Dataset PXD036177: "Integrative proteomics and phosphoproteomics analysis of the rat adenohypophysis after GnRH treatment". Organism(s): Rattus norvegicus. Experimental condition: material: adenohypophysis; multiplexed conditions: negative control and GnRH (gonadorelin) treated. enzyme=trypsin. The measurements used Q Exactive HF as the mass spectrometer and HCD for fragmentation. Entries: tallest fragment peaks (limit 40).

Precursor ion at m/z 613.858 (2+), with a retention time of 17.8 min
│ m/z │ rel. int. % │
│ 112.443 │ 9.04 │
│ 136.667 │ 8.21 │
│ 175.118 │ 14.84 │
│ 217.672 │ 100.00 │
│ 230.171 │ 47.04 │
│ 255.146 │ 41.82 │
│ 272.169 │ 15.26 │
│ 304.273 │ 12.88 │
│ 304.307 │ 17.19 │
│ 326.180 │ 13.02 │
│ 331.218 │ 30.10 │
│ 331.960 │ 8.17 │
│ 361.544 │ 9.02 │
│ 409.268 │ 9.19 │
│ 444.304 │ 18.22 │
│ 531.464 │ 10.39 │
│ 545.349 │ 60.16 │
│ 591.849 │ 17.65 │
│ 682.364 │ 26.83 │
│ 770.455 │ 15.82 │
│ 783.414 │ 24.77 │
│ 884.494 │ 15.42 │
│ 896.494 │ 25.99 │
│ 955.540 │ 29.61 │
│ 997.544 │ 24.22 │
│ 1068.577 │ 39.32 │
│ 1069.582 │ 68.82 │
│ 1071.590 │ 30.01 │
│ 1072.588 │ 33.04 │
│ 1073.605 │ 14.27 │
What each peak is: 175.12 [y1 +R], 272.17 [y2 +P], 682.36 [y6], 783.41 [y7 +T], 896.49 [y8 +I], 331.22 [b1 +(+229.16)-T], 444.30 [b2 +I], 545.35 [b3 +T], 770.46 [b5 +PQ], 884.49 [b6 +N], 955.54 [b7 +A], 255.15 [y2-17], 326.18 [y3-17], 230.17 [whole tag]
Best candidate: (+229.16)-TITPQNAPR
Reliability: very high
Elemental formula: C50[13C]4H92N15[15N]O16
Theoretical neutral mass: 1225.6982 Da
Intensity explained: 48%
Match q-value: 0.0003
Observed mass: 1225.701 Da
Order taken from the database: P4-Q5